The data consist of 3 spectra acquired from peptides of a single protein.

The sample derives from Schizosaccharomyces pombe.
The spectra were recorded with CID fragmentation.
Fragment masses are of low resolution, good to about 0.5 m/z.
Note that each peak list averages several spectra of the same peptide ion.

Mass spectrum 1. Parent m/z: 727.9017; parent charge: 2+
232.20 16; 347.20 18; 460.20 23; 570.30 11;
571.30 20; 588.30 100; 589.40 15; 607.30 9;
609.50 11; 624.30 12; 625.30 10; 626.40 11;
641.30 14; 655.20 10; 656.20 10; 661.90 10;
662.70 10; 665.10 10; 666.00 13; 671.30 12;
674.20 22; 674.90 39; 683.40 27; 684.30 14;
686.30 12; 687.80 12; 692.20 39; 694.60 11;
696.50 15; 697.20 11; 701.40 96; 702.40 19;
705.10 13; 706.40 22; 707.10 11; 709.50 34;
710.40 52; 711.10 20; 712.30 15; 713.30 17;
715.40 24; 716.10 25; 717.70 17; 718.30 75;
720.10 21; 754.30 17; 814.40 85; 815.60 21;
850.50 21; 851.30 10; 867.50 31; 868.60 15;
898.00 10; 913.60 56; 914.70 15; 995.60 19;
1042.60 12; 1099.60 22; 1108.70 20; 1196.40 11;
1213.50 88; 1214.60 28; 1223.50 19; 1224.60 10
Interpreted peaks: 232.20 y2 +GR, 347.20 y3 +D, 460.20 y4 +L, 588.30 y5 +Q, 701.40 y6 +I, 814.40 y7 +L, 913.60 y8 +V, 1042.60 y9 +E, 1099.60 y10 +G, 1213.50 y11 +N, 607.30 y11++, 641.30 b6, 754.30 b7 +L, 867.50 b8 +I, 995.60 b9 +Q, 1108.70 b10 +L, 570.30 y5-H2O, 571.30 y5-NH3, 683.40 y6-H2O, 624.30 b6-NH3, 850.50 b8-NH3, 589.40 y5 iso1, 684.30 y6-H2O iso1, 702.40 y6 iso1, 815.60 y7 iso1, 868.60 b8 iso1, 914.70 y8 iso1, 1214.60 y11 iso1
ID: IQNGEVLIQLDGR (confidence 99%)

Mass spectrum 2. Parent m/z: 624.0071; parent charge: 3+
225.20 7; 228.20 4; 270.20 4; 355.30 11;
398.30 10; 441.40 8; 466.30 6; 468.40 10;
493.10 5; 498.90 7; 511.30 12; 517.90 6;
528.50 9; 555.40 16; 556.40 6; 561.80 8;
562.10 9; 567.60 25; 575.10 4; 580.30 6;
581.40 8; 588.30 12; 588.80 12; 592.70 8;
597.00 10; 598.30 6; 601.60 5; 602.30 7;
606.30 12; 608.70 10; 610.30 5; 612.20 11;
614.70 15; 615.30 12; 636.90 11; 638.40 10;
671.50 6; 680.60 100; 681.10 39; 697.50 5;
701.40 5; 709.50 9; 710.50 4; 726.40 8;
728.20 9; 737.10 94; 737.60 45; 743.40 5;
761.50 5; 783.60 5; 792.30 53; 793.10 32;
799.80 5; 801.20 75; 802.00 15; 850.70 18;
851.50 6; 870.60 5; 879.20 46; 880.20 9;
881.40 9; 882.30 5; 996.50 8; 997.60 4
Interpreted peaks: 355.30 y3 +AHK, 468.40 y4 +I, 638.40 y6 +GI, 709.50 y7 +A, 881.40 y9 +GD, 441.40 y9++, 996.50 y10 +D, 498.90 y10++, 555.40 y11++ +L, 636.90 y12++ +Y, 680.60 y13++ +S, 737.10 y14++ +L, 801.20 y15++ +Q, 850.70 y16++ +V, 567.60 y16+++, 879.20 y17++ +G, 270.20 b3 +LGV, 398.30 b4 +Q, 511.30 b5 +L, 598.30 b6 +S, 761.50 b7 +Y, 743.40 b7-H2O, 710.50 y7 iso1, 882.30 y9 iso1, 997.60 y10 iso1
ID: LGVQLSYLDGDAGIIAHK (confidence 99%)

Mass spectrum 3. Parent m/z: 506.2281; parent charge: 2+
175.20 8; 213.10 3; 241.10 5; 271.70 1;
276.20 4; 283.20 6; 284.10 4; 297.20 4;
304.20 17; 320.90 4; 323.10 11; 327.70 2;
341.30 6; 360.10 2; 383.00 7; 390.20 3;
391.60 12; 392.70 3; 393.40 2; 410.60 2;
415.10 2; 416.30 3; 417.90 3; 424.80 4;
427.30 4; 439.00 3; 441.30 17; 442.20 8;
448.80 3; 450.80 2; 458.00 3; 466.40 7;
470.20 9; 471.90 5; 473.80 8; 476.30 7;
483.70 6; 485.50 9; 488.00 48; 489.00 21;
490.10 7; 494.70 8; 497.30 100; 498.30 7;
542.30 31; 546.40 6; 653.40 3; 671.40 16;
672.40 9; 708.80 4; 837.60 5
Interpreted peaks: 175.20 y1 +R, 304.20 y2 +E, 441.30 y3 +H, 542.30 y4 +T, 671.40 y5 +E, 213.10 b2 +Q[Gln->pyro-Glu]T, 341.30 b3 +Q, 470.20 b4 +E, 653.40 y5-H2O, 323.10 b3-H2O, 497.30 p-H2O++, 672.40 y5 iso1
ID: Q[Gln->pyro-Glu]TQETHER (confidence 99%)

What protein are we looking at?
Protein atp12, mitochondrial (atp12, Q9UT16).

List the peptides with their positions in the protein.
IQNGEVLIQLDGR (49-61), LGVQLSYLDGDAGIIAHK (169-186), QTQETHER (187-194).

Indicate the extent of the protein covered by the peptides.
In residues: 39 of 291, or 13%.